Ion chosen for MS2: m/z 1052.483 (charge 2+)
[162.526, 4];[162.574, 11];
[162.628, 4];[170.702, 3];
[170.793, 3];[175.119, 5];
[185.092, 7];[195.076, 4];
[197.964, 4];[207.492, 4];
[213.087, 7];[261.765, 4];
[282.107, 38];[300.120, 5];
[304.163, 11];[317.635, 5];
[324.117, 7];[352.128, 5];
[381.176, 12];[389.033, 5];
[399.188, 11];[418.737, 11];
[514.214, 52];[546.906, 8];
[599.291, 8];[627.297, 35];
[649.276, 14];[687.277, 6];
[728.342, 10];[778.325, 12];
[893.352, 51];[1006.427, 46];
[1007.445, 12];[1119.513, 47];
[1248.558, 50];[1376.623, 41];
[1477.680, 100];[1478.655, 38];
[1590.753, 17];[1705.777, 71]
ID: DPSVDITQELIDESEEER
Estimated confidence: 99%
Modifications: none | Chemical formula: C86H138N22O39 | Monoisotopic mass: 2102.9492 Da | Bonds covered: 14 of 17 | Neutral mass: 2102.951 Da | Residues whose order the peaks leave open: D1-P2, S14-E16
Matched peaks:
  175.119 y1
  304.163 y2
  649.276 y5
  778.325 y6
  893.352 y7
  1006.427 y8
  1119.513 y9
  1248.558 y10
  1376.623 y11
  1477.680 y12
  1590.753 y13
  1705.777 y14
  213.087 b2
  300.120 b3
  399.188 b4
  514.214 b5
  627.297 b6
  728.342 b7
  195.076 b2-H2O
  282.107 b3-H2O
  381.176 b4-H2O
  185.092 a2

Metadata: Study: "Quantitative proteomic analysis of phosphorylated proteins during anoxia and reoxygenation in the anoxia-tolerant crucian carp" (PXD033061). Species sampled: Carassius carassius. Sample details: material: brain; extract: phosphopeptides (TiO2 enrichment). Peptides were produced with trypsin as the protease. Instrument: Q Exactive.